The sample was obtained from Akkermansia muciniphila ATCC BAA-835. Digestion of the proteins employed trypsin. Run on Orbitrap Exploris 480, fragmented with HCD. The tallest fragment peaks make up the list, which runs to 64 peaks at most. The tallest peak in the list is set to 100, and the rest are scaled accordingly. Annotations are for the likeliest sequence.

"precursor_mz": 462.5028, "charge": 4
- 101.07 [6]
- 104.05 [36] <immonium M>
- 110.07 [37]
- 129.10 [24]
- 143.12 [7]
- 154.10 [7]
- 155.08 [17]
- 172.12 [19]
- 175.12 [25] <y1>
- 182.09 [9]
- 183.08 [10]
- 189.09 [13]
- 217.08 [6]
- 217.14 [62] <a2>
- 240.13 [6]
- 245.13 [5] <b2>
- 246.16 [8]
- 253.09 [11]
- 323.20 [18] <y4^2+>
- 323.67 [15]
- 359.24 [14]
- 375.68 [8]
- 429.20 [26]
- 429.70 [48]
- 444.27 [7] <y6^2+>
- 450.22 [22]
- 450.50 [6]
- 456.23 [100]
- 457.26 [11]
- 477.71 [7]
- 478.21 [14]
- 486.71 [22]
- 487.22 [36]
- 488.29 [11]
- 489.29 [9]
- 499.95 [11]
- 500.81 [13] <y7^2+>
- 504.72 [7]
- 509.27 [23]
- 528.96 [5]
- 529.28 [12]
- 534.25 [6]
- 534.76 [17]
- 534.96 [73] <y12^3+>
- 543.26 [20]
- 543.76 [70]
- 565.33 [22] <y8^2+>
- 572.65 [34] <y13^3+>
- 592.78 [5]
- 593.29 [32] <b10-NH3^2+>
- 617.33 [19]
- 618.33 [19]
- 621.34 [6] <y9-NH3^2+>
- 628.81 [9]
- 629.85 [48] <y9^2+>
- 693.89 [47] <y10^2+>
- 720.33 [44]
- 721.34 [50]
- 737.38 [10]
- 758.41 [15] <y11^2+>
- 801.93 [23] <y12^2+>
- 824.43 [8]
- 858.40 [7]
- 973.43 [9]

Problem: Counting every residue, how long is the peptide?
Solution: It contains 14 residues.

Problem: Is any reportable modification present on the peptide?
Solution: No modifications to list.

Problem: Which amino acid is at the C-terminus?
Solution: Arginine (R)

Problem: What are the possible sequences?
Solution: MISEKEELLEWRKR - 0.99